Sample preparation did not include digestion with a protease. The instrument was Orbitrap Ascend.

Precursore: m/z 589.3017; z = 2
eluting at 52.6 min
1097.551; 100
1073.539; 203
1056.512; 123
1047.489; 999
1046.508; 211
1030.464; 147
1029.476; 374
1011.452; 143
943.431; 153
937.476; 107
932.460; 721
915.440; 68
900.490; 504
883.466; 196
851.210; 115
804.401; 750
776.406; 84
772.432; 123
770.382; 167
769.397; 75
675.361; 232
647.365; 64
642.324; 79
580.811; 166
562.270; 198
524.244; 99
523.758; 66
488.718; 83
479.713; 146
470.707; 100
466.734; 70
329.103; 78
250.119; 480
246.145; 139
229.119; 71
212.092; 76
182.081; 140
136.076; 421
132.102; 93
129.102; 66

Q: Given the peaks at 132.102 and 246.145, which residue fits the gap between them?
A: The gap comes to 114.043. The residue that fits is asparagine (N), residue mass 114.043.

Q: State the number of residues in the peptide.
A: 9 residues.

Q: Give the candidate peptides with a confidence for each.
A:
1. NYQRIEQNL (99%)

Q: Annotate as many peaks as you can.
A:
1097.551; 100 [n/a]
1073.539; 203 [n/a]
1056.512; 123 [n/a]
1047.489; 999 [n/a]
1046.508; 211 [b8]
1030.464; 147 [n/a]
1029.476; 374 [b8-NH3]
1011.452; 143 [n/a]
943.431; 153 [n/a]
937.476; 107 [n/a]
932.460; 721 [b7]
915.440; 68 [b7-NH3]
900.490; 504 [y7]
883.466; 196 [y7-NH3]
851.210; 115 [n/a]
804.401; 750 [b6]
776.406; 84 [a6]
772.432; 123 [y6]
770.382; 167 [n/a]
769.397; 75 [n/a]
675.361; 232 [b5]
647.365; 64 [a5]
642.324; 79 [n/a]
580.811; 166 [n/a]
562.270; 198 [b4]
524.244; 99 [n/a]
523.758; 66 [b8²⁺]
488.718; 83 [n/a]
479.713; 146 [n/a]
470.707; 100 [n/a]
466.734; 70 [b7²⁺]
329.103; 78 [n/a]
250.119; 480 [a2]
246.145; 139 [y2]
229.119; 71 [y2-NH3]
212.092; 76 [n/a]
182.081; 140 [n/a]
136.076; 421 [Y immonium]
132.102; 93 [y1]
129.102; 66 [n/a]

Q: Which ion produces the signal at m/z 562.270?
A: The annotation at m/z 562.270 is b4, which stands for the first 4 residues (NYQR), charge 1+.